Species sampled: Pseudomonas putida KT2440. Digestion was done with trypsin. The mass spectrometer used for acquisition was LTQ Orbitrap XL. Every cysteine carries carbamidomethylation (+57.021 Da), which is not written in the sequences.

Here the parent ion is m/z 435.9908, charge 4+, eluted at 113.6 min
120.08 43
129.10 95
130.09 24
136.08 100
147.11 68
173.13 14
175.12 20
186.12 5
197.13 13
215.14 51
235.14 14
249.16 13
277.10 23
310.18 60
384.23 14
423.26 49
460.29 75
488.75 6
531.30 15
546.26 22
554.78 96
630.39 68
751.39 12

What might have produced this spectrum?
- LRNFYGKDNPLIYK, very strong

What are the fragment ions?
120.08 (immonium F); 129.10 (y1-H2O); 130.09 (y1-NH3); 136.08 (immonium Y); 147.11 (y1); 186.12 (int GK); 310.18 (y2); 384.23 (b3); 423.26 (y3); 488.75 (b8-H2O 2+); 531.30 (b4); 546.26 (b9-NH3 2+); 554.78 (b9 2+); 751.39 (b6)

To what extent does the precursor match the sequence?
The computed m/z is 435.9912; the error is therefore -1.0 ppm.

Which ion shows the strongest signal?
m/z 136.08 is immonium Y: the immonium ion of tyrosine.

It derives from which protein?
N(4)-bis(aminopropyl)spermidine synthase C-terminal domain-containing protein (PP_5395, Q88BY9), residues 239 to 252.

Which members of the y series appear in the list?
y1, y2 and y3.